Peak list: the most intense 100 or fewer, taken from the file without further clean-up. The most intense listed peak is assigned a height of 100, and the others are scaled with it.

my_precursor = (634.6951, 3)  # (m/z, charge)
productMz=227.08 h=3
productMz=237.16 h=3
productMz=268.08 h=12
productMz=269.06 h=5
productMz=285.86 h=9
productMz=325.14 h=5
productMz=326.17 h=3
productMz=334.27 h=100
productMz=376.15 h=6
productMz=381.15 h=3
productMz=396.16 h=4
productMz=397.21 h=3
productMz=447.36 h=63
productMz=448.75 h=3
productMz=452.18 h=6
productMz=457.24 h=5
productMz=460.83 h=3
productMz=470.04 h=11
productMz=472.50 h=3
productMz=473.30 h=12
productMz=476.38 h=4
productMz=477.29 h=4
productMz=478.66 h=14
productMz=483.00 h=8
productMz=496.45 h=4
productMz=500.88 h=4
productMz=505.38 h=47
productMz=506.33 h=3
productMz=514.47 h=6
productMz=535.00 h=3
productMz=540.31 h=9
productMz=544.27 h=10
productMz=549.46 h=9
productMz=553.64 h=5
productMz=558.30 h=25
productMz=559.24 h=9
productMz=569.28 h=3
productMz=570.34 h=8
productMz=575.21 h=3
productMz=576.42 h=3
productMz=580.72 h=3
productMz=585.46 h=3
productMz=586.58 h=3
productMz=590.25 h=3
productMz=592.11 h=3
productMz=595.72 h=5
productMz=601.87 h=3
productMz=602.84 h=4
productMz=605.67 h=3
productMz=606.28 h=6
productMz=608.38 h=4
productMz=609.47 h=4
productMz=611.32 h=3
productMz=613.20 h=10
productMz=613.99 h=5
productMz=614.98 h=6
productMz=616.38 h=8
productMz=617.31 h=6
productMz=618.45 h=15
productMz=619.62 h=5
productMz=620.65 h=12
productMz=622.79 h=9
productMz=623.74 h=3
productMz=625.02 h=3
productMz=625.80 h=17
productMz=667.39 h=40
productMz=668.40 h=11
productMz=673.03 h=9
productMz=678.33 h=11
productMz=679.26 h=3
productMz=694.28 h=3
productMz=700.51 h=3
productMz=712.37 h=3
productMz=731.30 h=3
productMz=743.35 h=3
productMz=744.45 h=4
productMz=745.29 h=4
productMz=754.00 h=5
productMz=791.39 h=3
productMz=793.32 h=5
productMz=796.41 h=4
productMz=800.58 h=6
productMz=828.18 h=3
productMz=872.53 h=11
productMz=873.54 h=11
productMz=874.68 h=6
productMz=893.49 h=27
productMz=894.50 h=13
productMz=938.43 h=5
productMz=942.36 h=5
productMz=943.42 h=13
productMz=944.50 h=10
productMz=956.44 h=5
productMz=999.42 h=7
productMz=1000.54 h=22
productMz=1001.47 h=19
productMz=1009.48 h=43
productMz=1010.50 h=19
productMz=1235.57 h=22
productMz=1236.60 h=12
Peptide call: (+229.16)-GGITPGPEAPEPPPK(+229.16)
Reliability: almost certain, 99%
Elemental formula: C81[13C]8H142N18[15N]2O25
Precursor error: -1.5 ppm
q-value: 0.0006
Species: Mus musculus
Order not shown by the fragments: G1-I3, P5-G6, P7-E8
Assignments:
| m/z | ion |
|---|---|
| 285.86 | y3(2+) |
| 334.27 | y4(2+) |
| 376.15 | y1 |
| 447.36 | y6(2+) |
| 457.24 | b3 |
| 470.04 | b8(2+) |
| 473.30 | y2 |
| 505.38 | b9(2+) |
| 540.31 | b4-18 |
| 558.30 | b4 |
| 559.24 | b4 M+1 |
| 570.34 | y3 |
| 618.45 | b11(2+) |
| 667.39 | y4 |
| 668.40 | y4 M+1 |
| 673.03 | y11(2+) |
| 712.37 | b6 |
| 791.39 | b7-18 |
| 796.41 | y5 |
| 893.49 | y6 |
| 894.50 | y6 M+1 |
| 938.43 | b8 |
| 1009.48 | b9 |
| 1010.50 | b9 M+1 |
| 1235.57 | b11 |
| 1236.60 | b11 M+1 |

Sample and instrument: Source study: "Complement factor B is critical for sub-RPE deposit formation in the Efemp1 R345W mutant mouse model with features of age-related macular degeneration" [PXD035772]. The sample was taken from Mus musculus. enzyme=trypsin. Spectra were acquired by CID fragmentation; the instrument was Orbitrap Fusion Lumos. Fragment masses are of low resolution, good to about 0.5 m/z.